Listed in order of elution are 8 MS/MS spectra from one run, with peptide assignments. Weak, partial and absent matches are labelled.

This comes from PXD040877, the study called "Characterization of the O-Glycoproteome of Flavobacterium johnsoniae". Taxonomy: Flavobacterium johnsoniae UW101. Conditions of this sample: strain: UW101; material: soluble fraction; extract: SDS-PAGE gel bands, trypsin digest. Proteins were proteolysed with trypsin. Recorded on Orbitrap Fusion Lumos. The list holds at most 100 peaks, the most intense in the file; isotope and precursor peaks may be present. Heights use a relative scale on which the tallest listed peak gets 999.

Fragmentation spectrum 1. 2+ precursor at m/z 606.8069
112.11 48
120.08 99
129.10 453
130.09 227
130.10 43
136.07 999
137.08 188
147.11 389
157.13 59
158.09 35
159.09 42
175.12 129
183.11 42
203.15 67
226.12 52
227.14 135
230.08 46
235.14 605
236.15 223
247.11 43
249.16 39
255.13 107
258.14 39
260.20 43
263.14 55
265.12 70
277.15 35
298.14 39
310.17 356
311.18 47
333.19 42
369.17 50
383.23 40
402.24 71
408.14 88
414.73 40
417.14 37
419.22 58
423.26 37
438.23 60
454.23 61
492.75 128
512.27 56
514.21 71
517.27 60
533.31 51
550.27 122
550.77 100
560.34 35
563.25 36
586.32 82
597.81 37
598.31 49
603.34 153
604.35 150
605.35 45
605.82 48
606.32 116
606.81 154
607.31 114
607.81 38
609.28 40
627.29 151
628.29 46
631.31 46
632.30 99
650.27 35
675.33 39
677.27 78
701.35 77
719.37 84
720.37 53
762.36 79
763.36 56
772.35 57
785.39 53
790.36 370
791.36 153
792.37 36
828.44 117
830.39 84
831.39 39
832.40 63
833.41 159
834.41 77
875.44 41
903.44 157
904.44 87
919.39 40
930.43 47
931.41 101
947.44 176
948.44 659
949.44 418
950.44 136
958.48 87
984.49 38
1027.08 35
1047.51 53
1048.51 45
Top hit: no peptide assigned

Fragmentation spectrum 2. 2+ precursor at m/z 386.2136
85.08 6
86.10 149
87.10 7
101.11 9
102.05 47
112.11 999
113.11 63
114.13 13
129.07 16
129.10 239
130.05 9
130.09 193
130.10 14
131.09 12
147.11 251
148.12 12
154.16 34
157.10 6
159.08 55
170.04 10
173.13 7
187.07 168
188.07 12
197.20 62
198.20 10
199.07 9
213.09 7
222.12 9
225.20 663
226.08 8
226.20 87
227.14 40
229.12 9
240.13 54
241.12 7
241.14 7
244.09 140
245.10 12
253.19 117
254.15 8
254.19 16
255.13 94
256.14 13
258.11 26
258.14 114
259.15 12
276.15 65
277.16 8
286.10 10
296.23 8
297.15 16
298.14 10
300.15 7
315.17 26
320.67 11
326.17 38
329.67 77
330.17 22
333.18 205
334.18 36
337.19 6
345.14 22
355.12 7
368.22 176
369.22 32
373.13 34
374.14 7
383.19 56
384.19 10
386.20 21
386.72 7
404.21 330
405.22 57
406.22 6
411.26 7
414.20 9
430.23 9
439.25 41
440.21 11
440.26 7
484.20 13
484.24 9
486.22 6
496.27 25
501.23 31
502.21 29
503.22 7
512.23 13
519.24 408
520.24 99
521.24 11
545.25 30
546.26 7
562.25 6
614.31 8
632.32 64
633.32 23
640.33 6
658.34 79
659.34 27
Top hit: [Delta:H(2)C(2)]-ILDAGEK, probability 0.80; alternatively none of these, probability 0.20
Annotated peaks:
immonium L/I	86.10
immonium L/I iso1	87.10
immonium K	101.11
immonium E	102.05
a1+	112.11
a1+ iso1	113.11
int AG	129.07
y1-H2O+	129.10
y1-NH3+	130.09
y1-H2O+ iso1	130.10
y1-NH3+ iso1	131.09
y1+	147.11
y1+ iso1	148.12
int DA-CO	159.08
int DA	187.07
int DA iso1	188.07
a2+	225.20
a2+ iso1	226.20
int LD	229.12
int DAG	244.09
int DAG iso1	245.10
b2+	253.19
b2+ iso1	254.19
int AGE	258.11
y2-H2O+	258.14
y2-H2O+ iso1	259.15
y2+	276.15
y2+ iso1	277.16
int LDA	300.15
y3-H2O+	315.17
y3+	333.18
y3+ iso1	334.18
b3+	368.22
b3+ iso1	369.22
int DAGE	373.13
int DAGE iso1	374.14
y4-H2O+	386.20
y4+	404.21
y4+ iso1	405.22
y4+ iso2	406.22
a4+	411.26
b4+	439.25
b4+ iso1	440.26
b5+	496.27
y5-H2O+	501.23
y5-NH3+	502.21
y5-NH3+ iso1	503.22
y5+	519.24
y5+ iso1	520.24
y5+ iso2	521.24
y6-H2O+	614.31
y6+	632.32
y6+ iso1	633.32

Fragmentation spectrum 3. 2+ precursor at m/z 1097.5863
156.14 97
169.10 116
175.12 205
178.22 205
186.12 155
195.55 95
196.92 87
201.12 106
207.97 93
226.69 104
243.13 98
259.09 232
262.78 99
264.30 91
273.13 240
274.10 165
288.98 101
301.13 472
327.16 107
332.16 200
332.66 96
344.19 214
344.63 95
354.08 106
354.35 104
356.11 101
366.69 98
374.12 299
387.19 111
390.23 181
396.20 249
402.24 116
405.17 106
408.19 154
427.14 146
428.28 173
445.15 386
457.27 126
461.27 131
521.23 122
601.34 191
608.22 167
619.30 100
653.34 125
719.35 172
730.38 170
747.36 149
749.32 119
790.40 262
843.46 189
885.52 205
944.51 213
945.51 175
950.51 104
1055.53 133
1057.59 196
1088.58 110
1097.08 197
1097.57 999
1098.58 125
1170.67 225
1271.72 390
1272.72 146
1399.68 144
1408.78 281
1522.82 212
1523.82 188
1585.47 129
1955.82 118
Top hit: HYLGSINHTLLTIEAIQNR as its M+1 isotope, probability 0.98
Modifications: none | Taxon: Flavobacterium johnsoniae | Order taken from the database: H1-Y2, L3-I6, A15-N18
Annotated peaks:
y1+	175.12
a2+	273.13
b2+	301.13
b3-H2O+	396.20
y5+	601.34
b6-H2O+	653.34
y6+	730.38
y7+	843.46
y8+	944.51
y8+ iso1	945.51
y9+	1057.59
precursor-NH3++	1088.58
precursor++	1097.08
precursor++ iso1	1097.57
y10+	1170.67
y11+	1271.72
y11+ iso1	1272.72
y12+	1408.78
y13+	1522.82
y13+ iso1	1523.82

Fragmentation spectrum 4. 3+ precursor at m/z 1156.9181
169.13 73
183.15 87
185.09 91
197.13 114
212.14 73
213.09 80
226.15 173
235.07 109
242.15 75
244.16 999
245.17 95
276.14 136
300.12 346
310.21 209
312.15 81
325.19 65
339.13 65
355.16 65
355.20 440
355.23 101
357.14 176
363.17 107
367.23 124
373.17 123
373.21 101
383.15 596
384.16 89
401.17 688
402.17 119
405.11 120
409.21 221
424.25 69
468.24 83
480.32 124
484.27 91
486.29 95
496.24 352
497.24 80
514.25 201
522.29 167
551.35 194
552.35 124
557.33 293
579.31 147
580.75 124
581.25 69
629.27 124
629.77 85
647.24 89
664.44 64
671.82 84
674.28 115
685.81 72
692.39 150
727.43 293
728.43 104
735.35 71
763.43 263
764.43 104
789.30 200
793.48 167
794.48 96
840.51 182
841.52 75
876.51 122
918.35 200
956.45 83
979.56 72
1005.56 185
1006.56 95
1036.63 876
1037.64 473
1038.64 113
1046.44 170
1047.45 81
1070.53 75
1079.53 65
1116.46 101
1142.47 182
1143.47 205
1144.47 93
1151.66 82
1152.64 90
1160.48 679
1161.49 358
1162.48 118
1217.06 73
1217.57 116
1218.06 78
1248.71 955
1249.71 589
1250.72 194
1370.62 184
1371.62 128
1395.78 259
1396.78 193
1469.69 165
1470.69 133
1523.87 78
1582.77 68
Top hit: [Delta:H(2)C(2)]-TGDTLC[Carbamidomethyl]DEKNPIVLESM[Oxidation]KFPDPVIGIAIEPK, probability 0.85; alternatively none of these, probability 0.15
Modifications: an acetaldehyde adduct on the N-terminus, carbamidomethylation on C6 and oxidation on M17 | Taxon: Flavobacterium johnsoniae | Order taken from the database: T1-G2, E15-M17, P22-V23, G25-I26, P30-K31
Annotated peaks:
int PV-CO	169.13
b2+	185.09
int PV	197.13
int PD	213.09
y2-H2O+	226.15
int SM[Oxidation]	235.07
int GIA	242.15
y2+	244.16
y2+ iso1	245.17
int M[Oxidation]K	276.14
b3+	300.12
int PIV	310.21
int DPV	312.15
int NPI	325.19
y3-H2O+	355.20
int IGIA	355.23
int SM[Oxidation]K	363.17
int PVIG	367.23
a4+	373.17
y3+	373.21
b4-H2O+	383.15
b4-H2O+ iso1	384.16
b4+	401.17
b4+ iso1	402.17
int C[Carbamidomethyl]DE	405.11
int PDPV	409.21
int NPIV	424.25
int PVIGI	480.32
y4+	486.29
b5-H2O+	496.24
b5-H2O+ iso1	497.24
b5+	514.25
int PDPVI	522.29
int PVIGIA	551.35
y5+	557.33
int PDPVIG	579.31
b10++	580.75
b10++ iso1	581.25
b11++	629.27
b11++ iso1	629.77
b6+	674.28
b12++	685.81
y7+	727.43
y7+ iso1	728.43
b13++	735.35
b7+	789.30
y8+	840.51
y8+ iso1	841.52
b8+	918.35
y10+	1036.63
y10+ iso1	1037.64
y10+ iso2	1038.64
b9+	1046.44
b9+ iso1	1047.45
b10-H2O+	1142.47
b10-NH3+	1143.47
b10-NH3+ iso1	1144.47
y11+	1151.66
b10+	1160.48
b10+ iso1	1161.49
b10+ iso2	1162.48
b21++	1217.06
b21++ iso1	1217.57
b21++ iso2	1218.06
y12+	1248.71
y12+ iso1	1249.71
y12+ iso2	1250.72
b12+	1370.62
b12+ iso1	1371.62
y13+	1395.78
y13+ iso1	1396.78
b13+	1469.69
b13+ iso1	1470.69
y14+	1523.87
b14+	1582.77

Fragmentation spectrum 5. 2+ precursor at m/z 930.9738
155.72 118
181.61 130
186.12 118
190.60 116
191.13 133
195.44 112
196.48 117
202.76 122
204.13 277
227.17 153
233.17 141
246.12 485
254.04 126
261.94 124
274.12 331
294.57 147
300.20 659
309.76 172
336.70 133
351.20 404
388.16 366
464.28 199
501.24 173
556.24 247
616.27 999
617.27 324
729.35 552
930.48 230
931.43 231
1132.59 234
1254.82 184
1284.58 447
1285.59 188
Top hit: QYNLD[Dehydrated]LPNTAGDILFGK, probability 0.30; alternatively none of these, probability 0.70
Annotated peaks:
y2-H2O+	186.12
y2+	204.13
int IL	227.17
b2-H2O+	274.12
y3+	351.20
b3-H2O+	388.16
y4+	464.28
b4-H2O+	501.24
int PNTAGD	556.24
b5+	616.27
b5+ iso1	617.27
b6+	729.35
y11+	1132.59
b12+	1284.58
b12+ iso1	1285.59

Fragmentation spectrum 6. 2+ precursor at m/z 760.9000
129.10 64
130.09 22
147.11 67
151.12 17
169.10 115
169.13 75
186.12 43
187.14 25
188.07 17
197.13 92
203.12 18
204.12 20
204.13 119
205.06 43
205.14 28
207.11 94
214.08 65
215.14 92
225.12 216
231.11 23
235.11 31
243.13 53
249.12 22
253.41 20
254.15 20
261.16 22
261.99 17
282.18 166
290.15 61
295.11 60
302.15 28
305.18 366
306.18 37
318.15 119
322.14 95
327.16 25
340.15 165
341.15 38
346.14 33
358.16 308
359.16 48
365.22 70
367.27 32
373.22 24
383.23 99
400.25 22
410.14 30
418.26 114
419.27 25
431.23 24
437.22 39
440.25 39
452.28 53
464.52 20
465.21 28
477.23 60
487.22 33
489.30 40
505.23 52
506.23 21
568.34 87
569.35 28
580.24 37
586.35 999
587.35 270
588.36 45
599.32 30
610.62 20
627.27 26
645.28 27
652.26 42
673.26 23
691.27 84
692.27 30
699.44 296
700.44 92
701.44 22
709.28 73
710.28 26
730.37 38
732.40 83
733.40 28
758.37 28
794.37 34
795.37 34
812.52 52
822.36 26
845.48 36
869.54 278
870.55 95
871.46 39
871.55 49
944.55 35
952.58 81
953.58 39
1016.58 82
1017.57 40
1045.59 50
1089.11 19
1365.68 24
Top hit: [Acetyl]-LSDFM[Oxidation]GIIPAITGK, probability 0.90
Modifications: acetylation on the N-terminus and oxidation on M5 | Taxon: Flavobacterium johnsoniae | Order taken from the database: L1-S2
Annotated peaks:
y1-H2O+	129.10
y1-NH3+	130.09
y1+	147.11
int PA	169.10
y2-H2O+	186.12
y2+	204.13
int M[Oxidation]G	205.06
y2+ iso1	205.14
a2+	215.14
b2-H2O+	225.12
b2+	243.13
int IPA	282.18
int FM[Oxidation]	295.11
y3+	305.18
y3+ iso1	306.18
int M[Oxidation]GI	318.15
b3-H2O+	340.15
b3-H2O+ iso1	341.15
b3+	358.16
b3+ iso1	359.16
int PAIT	383.23
y4-H2O+	400.25
int DFM[Oxidation]	410.14
y4+	418.26
y4+ iso1	419.27
int M[Oxidation]GII	431.23
int PAITG	440.25
int FM[Oxidation]GI	465.21
a4+	477.23
b4-H2O+	487.22
y5+	489.30
b4+	505.23
b4+ iso1	506.23
y6-H2O+	568.34
y6-H2O+ iso1	569.35
y6+	586.35
y6+ iso1	587.35
y6+ iso2	588.36
b6-CH4SO+	645.28
b5+	652.26
b6-H2O+	691.27
b6-H2O+ iso1	692.27
y7+	699.44
y7+ iso1	700.44
y7+ iso2	701.44
b6+	709.28
b6+ iso1	710.28
b7-CH4SO+	758.37
a7+	794.37
a7+ iso1	795.37
y8+	812.52
b7+	822.36
y9+	869.54
y9+ iso1	870.55
y9+ iso2	871.55
y10-CH4SO+	952.58
y10-CH4SO+ iso1	953.58
y10+	1016.58

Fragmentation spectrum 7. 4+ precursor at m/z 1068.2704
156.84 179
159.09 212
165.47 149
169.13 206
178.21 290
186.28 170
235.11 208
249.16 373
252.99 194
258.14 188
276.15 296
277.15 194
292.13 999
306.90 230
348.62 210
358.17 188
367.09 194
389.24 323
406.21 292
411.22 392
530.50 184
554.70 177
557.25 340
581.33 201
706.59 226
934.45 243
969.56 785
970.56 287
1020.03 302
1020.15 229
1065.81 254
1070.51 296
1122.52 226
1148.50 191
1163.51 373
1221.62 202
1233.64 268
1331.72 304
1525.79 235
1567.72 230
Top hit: GAYLYDEDGNKLIDYINSWGPM[Oxidation]VLGHAYQPVVDAVIEK as its M+1 isotope, probability 0.55; alternatively none of these, probability 0.45
Annotated peaks:
immonium W	159.09
y2-H2O+	258.14
y2+	276.15
b3+	292.13
y3+	389.24
int PVVD	411.22
int PVVDAV	581.33
y9+	969.56
y9+ iso1	970.56
y19++	1020.03
y12+	1331.72
y14+	1525.79
b14+	1567.72

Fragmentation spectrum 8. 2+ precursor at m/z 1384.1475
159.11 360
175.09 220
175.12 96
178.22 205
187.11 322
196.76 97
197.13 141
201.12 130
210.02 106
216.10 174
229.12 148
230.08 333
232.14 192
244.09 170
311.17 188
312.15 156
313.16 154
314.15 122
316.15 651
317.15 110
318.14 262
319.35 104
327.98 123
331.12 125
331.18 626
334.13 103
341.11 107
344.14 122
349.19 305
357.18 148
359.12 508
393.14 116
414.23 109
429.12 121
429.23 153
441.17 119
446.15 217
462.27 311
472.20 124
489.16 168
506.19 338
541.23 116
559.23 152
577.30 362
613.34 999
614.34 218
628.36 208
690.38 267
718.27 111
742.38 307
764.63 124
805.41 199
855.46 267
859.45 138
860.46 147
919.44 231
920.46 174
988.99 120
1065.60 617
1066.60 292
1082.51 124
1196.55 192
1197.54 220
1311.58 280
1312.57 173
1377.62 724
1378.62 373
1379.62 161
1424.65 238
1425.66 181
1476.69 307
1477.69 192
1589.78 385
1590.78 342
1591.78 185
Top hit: SVELSQDDIDQLIDNYNDIDLW[Oxidation]K, probability 0.75; alternatively none of these, probability 0.25
Annotated peaks:
a2+	159.11
b2+	187.11
b3+	316.15
b3+ iso1	317.15
int SQD	331.12
y2-H2O+	331.18
int DDI	344.14
y2+	349.19
int IDQ	357.18
int QDD	359.12
int DNY	393.14
b4+	429.23
int SQDD	446.15
y3+	462.27
int QDDI	472.20
y4+	577.30
y5+	690.38
y6+	805.41
y7+	919.44
y8+	1082.51
y9+	1196.55
y10+	1311.58
y10+ iso1	1312.57